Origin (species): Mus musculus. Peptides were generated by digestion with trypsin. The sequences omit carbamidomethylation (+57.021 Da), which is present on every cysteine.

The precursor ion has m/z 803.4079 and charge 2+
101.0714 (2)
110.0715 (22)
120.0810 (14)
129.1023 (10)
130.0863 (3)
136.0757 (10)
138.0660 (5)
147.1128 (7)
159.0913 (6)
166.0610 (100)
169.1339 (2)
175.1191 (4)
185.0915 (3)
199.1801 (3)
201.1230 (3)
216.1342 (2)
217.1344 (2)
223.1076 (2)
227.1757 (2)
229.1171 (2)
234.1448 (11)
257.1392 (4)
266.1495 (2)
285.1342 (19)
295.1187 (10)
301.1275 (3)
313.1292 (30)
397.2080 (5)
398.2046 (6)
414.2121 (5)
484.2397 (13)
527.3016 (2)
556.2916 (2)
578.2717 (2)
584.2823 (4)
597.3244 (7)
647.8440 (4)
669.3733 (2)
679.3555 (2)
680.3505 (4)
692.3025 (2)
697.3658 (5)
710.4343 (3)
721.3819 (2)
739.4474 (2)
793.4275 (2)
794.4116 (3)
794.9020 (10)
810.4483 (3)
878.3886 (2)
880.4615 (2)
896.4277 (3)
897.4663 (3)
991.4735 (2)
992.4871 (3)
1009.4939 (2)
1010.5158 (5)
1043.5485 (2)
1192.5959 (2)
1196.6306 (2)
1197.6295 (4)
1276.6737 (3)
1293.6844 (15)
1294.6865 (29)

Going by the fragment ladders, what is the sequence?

The precursor is at m/z 803.4079, its charge is 2+, and its neutral mass is 1604.801 Da.

The y series is read from the C-terminus and starts from water plus a proton (19.018):
y1 147.1128: +128.0950 = K
y2 234.1448: +87.0320 = S
y3 397.2080: +163.0632 = Y
y4 484.2397: +87.0317 = S
y5 597.3244: +113.0847 = L/I
y(n) 1196.6306: +599.3062 = a stretch that the mass alone does not identify
y(n) 1293.6844: +97.0538 = P
The last y ion falls 312.12 short of MH+, which corresponds to a stretch that the mass alone does not identify

b series | from N-terminus | start H+ (1.007):
b1 166.0610: +165.0537 = H with the terminal +27.99
b2 313.1292: +147.0682 = F
b(n) 1009.4939: +696.3647 = a stretch that the mass alone does not identify

Putting the steps together: [Formyl]-HFP{599.3062}LSYSK. This is not a full sequence. Read L as L or I.

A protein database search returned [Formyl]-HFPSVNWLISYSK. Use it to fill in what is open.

- SVNWL: calculated 599.307, observed 599.3062
Calculated mass 1604.799 Da; observed 1604.801 Da.

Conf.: 90%
Identified fragments:
166.0610,b1
313.1292,b2
110.0715,H immonium
285.1342,a2
1293.6844,y11
120.0810,F immonium
484.2397,y4
234.1448,y2
136.0757,Y immonium
129.1023,y1-H2O
295.1187,b2-H2O
597.3244,y5
147.1128,y1
159.0913,W immonium
398.2046,internal PSVN
414.2121,internal NWL
397.2080,y3
138.0660,a1
697.3658,internal PSVNWL
584.2823,internal PSVNW
301.1275,internal NW
130.0863,y1-NH3
185.0915,internal PS
201.1230,internal IS
199.1801,internal LI-CO
216.1342,y2-H2O
1196.6306,y10
878.3886,b7-H2O
227.1757,internal LI
1009.4939,b8
578.2717,b5-H2O
527.3016,internal NWLI
991.4735,b8-H2O